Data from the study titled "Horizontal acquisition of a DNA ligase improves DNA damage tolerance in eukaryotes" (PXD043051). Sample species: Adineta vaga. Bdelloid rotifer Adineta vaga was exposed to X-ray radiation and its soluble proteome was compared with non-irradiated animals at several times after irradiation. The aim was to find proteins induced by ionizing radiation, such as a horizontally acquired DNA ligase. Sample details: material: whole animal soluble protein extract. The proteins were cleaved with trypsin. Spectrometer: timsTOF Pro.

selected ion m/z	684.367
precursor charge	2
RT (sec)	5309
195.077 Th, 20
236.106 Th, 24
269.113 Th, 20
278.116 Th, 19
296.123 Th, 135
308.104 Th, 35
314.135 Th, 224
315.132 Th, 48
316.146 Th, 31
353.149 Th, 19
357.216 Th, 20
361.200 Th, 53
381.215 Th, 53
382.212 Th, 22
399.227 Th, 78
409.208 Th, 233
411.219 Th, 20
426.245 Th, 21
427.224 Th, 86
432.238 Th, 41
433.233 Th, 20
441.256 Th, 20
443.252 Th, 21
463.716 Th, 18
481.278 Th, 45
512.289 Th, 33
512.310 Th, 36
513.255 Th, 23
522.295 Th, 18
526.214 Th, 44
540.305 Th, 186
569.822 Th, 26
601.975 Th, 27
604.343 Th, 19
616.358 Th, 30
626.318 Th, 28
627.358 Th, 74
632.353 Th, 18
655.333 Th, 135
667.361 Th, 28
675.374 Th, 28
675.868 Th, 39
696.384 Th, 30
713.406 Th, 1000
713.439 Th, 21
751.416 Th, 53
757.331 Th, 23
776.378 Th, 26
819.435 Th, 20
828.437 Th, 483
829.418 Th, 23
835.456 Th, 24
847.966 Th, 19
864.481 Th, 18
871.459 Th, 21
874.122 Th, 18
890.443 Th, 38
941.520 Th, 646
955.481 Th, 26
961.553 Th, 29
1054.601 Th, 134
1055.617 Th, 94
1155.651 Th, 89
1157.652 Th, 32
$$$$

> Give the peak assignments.
b2-H2O at 195.08, b3-H2O at 296.12, b3 at 314.14, y2 at 361.20, a4 at 399.23, b4-H2O at 409.21, b4 at 427.22, y3 at 432.24, TILD internal at 443.25, a5 at 512.31, b5-H2O at 522.30, b5 at 540.31, y10-NH3^2+ at 569.82, y5 at 616.36, b6 at 655.33, parent-H2O^2+ at 675.37, parent-NH3^2+ at 675.87, y6-NH3 at 696.38, y6 at 713.41, y7 at 828.44, y8 at 941.52, y9 at 1054.60, y10 at 1155.65

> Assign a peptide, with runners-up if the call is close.
* DPTILDPLAAWR	0.99

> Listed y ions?
y2, y3, y5, y6, y7, y8, y9 and y10.

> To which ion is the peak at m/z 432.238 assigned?
The annotation at m/z 432.238 is y3, which stands for the last 3 residues (AWR), charge 1+.

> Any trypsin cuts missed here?
No missed sites.